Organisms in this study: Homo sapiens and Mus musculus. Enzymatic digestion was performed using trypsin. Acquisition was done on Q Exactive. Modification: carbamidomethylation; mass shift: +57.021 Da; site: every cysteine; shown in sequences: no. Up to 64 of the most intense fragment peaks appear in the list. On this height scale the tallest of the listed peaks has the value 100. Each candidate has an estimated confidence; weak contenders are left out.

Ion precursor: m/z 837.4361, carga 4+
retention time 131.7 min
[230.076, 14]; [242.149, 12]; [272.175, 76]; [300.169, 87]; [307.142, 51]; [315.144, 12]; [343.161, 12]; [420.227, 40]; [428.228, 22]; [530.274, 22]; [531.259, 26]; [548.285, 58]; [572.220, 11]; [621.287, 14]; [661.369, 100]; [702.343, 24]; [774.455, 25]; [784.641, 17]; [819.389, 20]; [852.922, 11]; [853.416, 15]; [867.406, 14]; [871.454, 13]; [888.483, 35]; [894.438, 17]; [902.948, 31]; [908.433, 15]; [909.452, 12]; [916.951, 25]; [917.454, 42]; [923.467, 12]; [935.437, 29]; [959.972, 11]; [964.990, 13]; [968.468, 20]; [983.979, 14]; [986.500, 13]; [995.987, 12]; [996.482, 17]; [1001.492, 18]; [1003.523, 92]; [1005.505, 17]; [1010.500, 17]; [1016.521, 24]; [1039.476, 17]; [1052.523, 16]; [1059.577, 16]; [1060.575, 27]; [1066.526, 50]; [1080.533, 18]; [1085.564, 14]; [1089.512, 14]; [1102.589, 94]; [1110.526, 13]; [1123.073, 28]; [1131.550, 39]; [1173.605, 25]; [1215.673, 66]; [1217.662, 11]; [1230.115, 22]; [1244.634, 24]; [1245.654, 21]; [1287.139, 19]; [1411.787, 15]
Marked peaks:
230.076  internal-DN
242.149  internal-IQ
272.175  a2
300.169  b2
307.142  y2
315.144  internal-WQ
343.161  internal-DNL
420.227  y3
428.228  b3
530.274  y4-H2O
531.259  y4-NH3
548.285  y4
661.369  y5
774.455  y6
968.468  b15(2+)
986.500  y8-NH3
1001.492  b8
1003.523  y8
1016.521  y25(3+)
1052.523  y17-NH3(2+)
1066.526  b17(2+)
1080.533  b9-H2O
1085.564  y9-NH3
1102.589  y9
1123.073  b18(2+)
1215.673  y10
1230.115  b20(2+)
1287.139  b21(2+)
1411.787  y12
Top candidate: LWQTTEEIPKRETYCPVIVDNLIQLCK, very strong
Modified residues: only the fixed ones | Elemental formula: C149H240N38O45S2 | Calculated mass: 3345.7101 Da | Explained intensity: 62% | Cleavages seen: 13 of 26 | Source protein: Large ribosomal subunit protein mL37 (MRPL37, Q9BZE1) | Residues: 163-189 | Observed mass: 3345.715 Da